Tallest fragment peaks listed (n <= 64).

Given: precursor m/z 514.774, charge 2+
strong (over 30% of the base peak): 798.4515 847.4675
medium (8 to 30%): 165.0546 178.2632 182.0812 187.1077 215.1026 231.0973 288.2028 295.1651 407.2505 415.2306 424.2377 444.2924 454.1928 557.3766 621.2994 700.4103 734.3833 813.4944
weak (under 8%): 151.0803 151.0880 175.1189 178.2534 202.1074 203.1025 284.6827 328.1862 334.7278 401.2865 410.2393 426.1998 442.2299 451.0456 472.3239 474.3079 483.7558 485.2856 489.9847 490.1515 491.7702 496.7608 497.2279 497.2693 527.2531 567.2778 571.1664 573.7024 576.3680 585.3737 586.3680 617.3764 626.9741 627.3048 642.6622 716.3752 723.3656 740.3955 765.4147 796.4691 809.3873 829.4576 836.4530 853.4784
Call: TEGPHVLLY (prob. 0.99)
PTMs: none; Neutral mass: 1027.533 Da; Residues whose order the peaks leave open: T1-E2, G3-V6
Interpreted peaks:
* 847.4675 = b8
* 798.4515 = y7
* 182.0812 = y1
* 734.3833 = b7
* 295.1651 = y2
* 415.2306 = b8-H2O++
* 424.2377 = b8++
* 621.2994 = b6
* 231.0973 = b2
* 203.1025 = a2
* 829.4576 = b8-H2O
* 716.3752 = b7-H2O

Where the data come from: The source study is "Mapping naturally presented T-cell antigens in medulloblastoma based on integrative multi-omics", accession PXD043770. Source species: Homo sapiens. Experimental condition: material: brain tumor tissue; clinical group: medulloblastoma; extract: HLA class I immunoprecipitation (W6/32). Digestion protocol: none (no protease). MS/MS on Orbitrap Fusion Lumos, fragmentation by CID.